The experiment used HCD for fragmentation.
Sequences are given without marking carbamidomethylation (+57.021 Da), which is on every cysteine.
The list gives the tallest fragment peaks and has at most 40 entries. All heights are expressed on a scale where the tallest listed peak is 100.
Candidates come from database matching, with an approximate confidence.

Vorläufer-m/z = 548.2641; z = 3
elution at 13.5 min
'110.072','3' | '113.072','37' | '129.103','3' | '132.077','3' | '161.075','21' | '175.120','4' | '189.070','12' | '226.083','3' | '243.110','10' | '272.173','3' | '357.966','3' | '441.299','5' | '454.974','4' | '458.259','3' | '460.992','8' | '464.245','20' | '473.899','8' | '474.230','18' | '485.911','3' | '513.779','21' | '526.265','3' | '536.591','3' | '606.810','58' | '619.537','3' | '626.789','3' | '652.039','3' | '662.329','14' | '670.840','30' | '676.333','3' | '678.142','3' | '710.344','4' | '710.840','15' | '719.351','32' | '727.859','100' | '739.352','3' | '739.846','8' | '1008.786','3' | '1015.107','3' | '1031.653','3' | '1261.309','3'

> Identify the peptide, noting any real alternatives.
#1 GMNQDAVQNERQPR (confidence 99%)

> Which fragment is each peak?
y1 at 175.120; y2 at 272.173; y7(2+) at 464.245; y8(2+) at 513.779; y10(2+) at 606.810; y11(2+) at 670.840; y12(2+) at 727.859; b2 at 189.070; y11-NH3(2+) at 662.329; y12-NH3(2+) at 719.351; a2 at 161.075; NQ internal at 243.110

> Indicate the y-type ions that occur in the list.
y1, y2, y7, y8, y10, y11 and y12.

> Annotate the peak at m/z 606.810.
The peak at m/z 606.810 is assigned to y10(2+), which represents the last 10 residues (DAVQNERQPR), charge 2+.

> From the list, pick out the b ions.
b2.